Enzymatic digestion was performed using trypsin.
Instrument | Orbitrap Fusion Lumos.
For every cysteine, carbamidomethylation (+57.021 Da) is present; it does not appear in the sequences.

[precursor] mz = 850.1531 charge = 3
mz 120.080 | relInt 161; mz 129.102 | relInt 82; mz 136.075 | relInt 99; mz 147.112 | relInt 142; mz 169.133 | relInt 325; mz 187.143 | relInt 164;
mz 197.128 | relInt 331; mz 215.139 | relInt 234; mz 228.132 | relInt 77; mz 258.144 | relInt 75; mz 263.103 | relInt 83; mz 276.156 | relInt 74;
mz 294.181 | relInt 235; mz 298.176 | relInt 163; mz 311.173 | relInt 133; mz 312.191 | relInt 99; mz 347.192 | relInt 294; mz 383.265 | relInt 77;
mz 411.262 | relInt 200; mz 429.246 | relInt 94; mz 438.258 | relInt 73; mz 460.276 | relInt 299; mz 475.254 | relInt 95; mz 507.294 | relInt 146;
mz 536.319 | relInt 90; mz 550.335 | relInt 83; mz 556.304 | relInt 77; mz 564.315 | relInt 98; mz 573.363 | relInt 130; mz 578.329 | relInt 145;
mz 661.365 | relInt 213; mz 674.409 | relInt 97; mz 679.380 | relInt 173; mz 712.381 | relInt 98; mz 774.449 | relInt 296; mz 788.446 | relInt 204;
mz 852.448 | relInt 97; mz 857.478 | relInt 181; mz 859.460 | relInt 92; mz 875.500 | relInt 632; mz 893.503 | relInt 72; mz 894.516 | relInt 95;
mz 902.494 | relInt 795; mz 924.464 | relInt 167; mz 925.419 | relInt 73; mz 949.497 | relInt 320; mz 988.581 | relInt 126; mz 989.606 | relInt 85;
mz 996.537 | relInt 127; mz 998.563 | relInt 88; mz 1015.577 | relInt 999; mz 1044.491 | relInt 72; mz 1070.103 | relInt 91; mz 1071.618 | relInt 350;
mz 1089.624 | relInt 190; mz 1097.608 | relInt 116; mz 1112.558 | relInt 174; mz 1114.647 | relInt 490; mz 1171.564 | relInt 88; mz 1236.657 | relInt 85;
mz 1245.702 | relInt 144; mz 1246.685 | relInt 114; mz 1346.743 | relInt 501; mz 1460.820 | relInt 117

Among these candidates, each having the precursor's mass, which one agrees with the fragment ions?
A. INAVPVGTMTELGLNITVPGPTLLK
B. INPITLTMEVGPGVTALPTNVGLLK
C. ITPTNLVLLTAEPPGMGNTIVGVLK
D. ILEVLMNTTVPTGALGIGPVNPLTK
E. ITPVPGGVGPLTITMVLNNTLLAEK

The answer is E.

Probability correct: 0.98
Fragment matches:
y1-18: 129.102
y1: 147.112
a2: 187.143
b2-18: 197.128
b2: 215.139
y2-18: 258.144
y2: 276.156
b3-18: 294.181
internal TPV: 298.176
internal VPGG: 311.173
b3: 312.191
y3: 347.192
a4: 383.265
b4: 411.262
y4: 460.276
internal PVPGGV: 507.294
y5: 573.363
y6: 674.409
y7: 788.446
b10-18: 857.478
b10: 875.500
y8: 902.494
b11: 988.581
y9-17: 998.563
y9: 1015.577
b12-18: 1071.618
b12: 1089.624
y10-17: 1097.608
y10: 1114.647
y11: 1245.702
y12: 1346.743